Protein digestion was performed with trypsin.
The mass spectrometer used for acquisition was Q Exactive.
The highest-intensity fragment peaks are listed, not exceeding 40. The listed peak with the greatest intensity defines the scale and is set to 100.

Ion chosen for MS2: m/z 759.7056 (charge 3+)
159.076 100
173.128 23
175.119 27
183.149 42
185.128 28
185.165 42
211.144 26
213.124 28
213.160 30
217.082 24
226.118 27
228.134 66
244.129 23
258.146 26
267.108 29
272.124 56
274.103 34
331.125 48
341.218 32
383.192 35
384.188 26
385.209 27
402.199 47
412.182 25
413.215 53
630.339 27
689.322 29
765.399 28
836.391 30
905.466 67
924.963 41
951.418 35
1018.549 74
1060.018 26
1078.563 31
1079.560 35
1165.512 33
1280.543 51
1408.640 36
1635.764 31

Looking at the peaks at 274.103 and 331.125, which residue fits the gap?
That is a gap of 57.022, so it matches glycine (G) (residue mass 57.021).

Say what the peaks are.
413.215 → y3 +HEK
689.322 → y5 +FE
836.391 → y6 +F
951.418 → y7 +D
1165.512 → y9 +VD
1280.543 → y10 +D
1408.640 → y11 +K
1635.764 → y14 +AGV
1060.018 → y19^2
159.076 → b2 +SA
274.103 → b3 +D
331.125 → b4 +G
258.146 → y2-18
412.182 → b5-18
228.134 → internal VAG
272.124 → internal DGV
341.218 → internal LVAG
385.209 → internal DGVL

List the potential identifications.
SADGVLVAGVKDVDDFFEHEK
ID confidence: 99%

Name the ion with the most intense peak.
The peak at m/z 159.076 comes from b2, that is, the first 2 residues (SA), charge 1+.

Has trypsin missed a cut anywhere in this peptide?
After K11; 1 in total.